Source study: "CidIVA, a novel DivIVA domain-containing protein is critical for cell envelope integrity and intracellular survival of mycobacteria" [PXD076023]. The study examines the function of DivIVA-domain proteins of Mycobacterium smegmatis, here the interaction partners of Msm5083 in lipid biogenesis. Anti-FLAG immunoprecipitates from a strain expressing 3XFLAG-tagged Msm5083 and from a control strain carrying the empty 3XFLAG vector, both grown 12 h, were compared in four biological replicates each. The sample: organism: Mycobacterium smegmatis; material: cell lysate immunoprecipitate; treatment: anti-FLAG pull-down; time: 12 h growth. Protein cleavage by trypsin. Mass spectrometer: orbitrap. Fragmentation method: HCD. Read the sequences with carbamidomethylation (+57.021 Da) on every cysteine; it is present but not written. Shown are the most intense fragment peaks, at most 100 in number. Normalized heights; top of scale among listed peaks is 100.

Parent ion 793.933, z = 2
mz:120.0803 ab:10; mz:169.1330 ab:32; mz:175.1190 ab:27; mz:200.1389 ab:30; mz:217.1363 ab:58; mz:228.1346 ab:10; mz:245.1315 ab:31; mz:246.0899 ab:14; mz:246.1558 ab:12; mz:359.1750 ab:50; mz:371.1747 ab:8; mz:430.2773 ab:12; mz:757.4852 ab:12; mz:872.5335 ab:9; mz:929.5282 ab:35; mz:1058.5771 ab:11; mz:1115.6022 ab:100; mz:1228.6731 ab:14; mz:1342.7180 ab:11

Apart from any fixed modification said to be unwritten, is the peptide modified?
None.

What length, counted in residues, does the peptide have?
Residue count: 15.

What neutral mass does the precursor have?
Take the m/z, subtract 1.00728, multiply what remains by 2, and you get 1585.851 Da.

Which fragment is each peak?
[(175.12, "y1"), (246.16, "y2"), (430.28, "y4"), (757.49, "y7"), (872.53, "y8"), (929.53, "y9"), (1058.58, "y10"), (1115.60, "y11"), (1228.67, "y12"), (1342.72, "y13"), (245.13, "b2"), (359.18, "b3"), (217.14, "a2"), (200.14, "internal NL-CO"), (228.13, "internal NL"), (246.09, "internal MN")]

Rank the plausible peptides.
- LMNLGEGDTLLAIAR (99%)